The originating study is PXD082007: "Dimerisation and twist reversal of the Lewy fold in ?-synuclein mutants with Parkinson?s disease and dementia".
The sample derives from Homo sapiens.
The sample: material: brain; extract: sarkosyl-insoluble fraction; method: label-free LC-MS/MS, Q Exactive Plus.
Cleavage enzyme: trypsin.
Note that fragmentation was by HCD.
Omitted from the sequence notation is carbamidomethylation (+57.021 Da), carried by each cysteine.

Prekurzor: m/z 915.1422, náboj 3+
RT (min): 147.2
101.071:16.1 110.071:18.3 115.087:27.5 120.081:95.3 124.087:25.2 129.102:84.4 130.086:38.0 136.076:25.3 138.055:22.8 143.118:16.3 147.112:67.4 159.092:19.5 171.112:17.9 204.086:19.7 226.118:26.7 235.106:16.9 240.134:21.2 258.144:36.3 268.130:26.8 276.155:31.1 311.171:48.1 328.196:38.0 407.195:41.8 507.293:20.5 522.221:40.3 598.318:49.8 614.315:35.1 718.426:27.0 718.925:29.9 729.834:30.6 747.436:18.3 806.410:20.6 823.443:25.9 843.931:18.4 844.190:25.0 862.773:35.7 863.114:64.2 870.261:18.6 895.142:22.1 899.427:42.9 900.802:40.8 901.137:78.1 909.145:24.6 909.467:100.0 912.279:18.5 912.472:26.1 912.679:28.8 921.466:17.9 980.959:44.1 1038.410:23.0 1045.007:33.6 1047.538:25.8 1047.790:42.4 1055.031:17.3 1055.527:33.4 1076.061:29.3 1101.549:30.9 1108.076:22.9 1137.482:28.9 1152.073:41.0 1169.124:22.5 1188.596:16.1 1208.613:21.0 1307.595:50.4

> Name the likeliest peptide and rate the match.
R[+0.9840]GILTLKYPIEHGIITNWDDMEK
Est. probability: 90%

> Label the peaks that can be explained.
immonium H 110.071 | y1-H2O 129.102 | y1-NH3 130.086 | immonium Y 136.076 | y1 147.112 | immonium W 159.092 | y2-H2O 258.144 | y2 276.155 | b3-NH3 311.171 | b3 328.196 | y3 407.195 | y4 522.221 | y12^2 729.834 | y15^2 899.427 | precursor-H2O^3 909.145 | precursor-NH3^3 909.467 | y16^2 980.959 | y8 1038.410 | y17^2 1045.007 | y18^2 1101.549 | y19^2 1152.073 | b20^2 1169.124 | y20^2 1208.613

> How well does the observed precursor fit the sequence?
The calculated m/z comes out at 915.1423, for an error of -0.1 ppm.